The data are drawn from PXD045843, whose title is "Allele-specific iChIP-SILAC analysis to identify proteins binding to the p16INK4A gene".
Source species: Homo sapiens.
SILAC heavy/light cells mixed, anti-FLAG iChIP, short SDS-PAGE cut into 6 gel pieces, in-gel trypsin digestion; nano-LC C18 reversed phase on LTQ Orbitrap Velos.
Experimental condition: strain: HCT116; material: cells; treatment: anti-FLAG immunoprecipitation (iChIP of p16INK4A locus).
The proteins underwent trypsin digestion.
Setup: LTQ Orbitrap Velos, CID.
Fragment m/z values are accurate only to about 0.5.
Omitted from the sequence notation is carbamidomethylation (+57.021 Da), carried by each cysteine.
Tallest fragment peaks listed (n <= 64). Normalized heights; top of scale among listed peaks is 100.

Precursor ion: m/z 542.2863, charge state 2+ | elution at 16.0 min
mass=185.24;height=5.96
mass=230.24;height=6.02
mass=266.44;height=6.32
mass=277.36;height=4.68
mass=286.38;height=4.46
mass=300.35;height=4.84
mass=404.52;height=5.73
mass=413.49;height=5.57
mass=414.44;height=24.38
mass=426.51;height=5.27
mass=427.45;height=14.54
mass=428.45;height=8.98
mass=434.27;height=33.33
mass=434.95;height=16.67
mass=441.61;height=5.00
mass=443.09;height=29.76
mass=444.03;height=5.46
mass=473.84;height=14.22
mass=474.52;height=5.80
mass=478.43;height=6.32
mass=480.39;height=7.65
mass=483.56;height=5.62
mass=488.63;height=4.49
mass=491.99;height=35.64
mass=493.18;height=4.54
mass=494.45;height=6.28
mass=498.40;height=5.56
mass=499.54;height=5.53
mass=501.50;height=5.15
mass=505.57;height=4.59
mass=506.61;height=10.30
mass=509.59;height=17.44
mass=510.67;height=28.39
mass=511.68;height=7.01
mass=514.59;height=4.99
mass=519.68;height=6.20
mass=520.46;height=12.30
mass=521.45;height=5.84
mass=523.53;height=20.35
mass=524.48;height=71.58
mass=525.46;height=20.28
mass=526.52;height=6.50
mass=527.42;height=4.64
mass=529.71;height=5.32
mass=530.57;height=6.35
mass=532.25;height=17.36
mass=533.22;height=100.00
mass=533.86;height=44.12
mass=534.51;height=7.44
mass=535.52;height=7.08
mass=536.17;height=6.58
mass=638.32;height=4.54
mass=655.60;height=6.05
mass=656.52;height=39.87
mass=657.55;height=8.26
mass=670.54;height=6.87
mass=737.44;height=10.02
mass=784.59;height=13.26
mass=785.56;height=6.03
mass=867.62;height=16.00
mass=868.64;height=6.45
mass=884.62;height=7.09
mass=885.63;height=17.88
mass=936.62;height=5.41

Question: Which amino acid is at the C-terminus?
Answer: Residue: arginine (R).

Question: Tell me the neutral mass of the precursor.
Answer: That works out to 1082.558 Da: (m/z − 1.00728) × 2.

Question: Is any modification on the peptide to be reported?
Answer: Yes, report a heavy SILAC label on R10.

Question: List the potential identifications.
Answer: {"TPTQLEGATR[Label:13C(6)15N(4)]": "99%"}

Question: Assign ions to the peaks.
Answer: 185.24 y1, 286.38 y2, 414.44 y4, 656.52 y6, 784.59 y7, 885.63 y8, 491.99 y9^2, 300.35 b3, 670.54 b6, 867.62 y8-18, 524.48 b5-17, 533.22 parent-18^2, 525.46 b5-17 13C, 657.55 y6 13C, 785.56 y7 13C